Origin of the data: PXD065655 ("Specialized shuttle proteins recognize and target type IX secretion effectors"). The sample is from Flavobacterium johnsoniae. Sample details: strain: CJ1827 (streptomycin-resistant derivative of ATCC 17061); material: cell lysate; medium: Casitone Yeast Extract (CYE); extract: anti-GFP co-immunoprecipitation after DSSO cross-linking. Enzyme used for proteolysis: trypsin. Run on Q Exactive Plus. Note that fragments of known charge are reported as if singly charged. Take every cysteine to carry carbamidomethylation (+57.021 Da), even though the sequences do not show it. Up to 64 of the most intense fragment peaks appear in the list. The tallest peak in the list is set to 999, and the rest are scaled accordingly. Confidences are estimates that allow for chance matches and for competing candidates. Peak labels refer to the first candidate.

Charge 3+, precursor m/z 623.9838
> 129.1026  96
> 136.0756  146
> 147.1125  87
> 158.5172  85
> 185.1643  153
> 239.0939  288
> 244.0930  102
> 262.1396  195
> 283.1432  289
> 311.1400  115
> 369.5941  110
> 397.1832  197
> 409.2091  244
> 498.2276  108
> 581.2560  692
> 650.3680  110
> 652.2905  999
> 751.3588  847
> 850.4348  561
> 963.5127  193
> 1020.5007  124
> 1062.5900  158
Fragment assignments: 147.11 y1, 262.14 y2, 409.21 y3, 581.26 y5, 652.29 y6, 751.36 y7, 850.43 y8, 963.51 y9, 1062.59 y10, 311.14 b2, 1020.50 b9, 129.10 y1-H2O, 283.14 a2, 244.09 int AGD, 397.18 int PNNA, 136.08 Y immonium
Sequence: FYTPNNAVLVVAGDFDK [confident, 99%]
Calculated monoisotopic mass: 1868.9309 Da | Intensity explained: 86% | Backbone bonds with an ion: 10 of 16 | Neutral mass: 1868.930 Da | Order not shown by the fragments: F1-Y2, T3-A7, G13-D14